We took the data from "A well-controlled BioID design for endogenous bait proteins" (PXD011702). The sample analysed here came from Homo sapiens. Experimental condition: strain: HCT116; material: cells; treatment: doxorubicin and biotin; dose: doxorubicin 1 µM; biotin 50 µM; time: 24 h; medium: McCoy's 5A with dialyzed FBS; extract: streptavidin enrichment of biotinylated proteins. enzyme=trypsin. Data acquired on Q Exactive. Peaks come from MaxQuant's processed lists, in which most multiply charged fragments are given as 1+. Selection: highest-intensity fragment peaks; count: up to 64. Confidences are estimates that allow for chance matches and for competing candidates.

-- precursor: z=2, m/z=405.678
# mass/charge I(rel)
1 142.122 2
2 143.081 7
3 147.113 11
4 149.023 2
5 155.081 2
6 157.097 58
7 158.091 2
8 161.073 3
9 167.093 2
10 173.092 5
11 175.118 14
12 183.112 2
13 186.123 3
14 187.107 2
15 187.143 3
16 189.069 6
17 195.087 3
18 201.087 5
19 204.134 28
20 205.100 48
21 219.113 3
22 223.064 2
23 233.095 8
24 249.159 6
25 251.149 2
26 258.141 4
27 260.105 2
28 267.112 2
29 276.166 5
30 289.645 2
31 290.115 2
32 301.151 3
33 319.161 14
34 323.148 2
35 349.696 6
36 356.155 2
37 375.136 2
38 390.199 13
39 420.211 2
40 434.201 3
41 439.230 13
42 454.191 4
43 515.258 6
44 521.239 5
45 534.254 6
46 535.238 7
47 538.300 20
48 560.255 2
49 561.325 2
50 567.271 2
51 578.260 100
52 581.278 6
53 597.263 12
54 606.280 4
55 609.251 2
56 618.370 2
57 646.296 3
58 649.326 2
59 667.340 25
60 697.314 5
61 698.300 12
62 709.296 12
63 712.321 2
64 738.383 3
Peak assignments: 147.113: y1 | 161.073: internal-MG-CO | 186.123: y2-H2O | 187.107: y2-NH3 | 189.069: internal-MG | 204.134: y2 | 205.100: a2 | 233.095: b2 | 260.105: internal-GMA | 290.115: b3 | 301.151: y3-H2O | 319.161: y3 | 375.136: internal-GMAD | 390.199: y4 | 521.239: y5 | 560.255: y6-H2O | 578.260: y6 | 709.296: y7
Candidates, best first:
- TMGMADGK, secure
PTMs: none; Chemical formula: C31H55N9O12S2; Theoretical neutral mass: 809.3412 Da; Cleavages seen: 7 of 7; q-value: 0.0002; Precursor neutral mass: 809.341 Da; Stretches of unproven order: none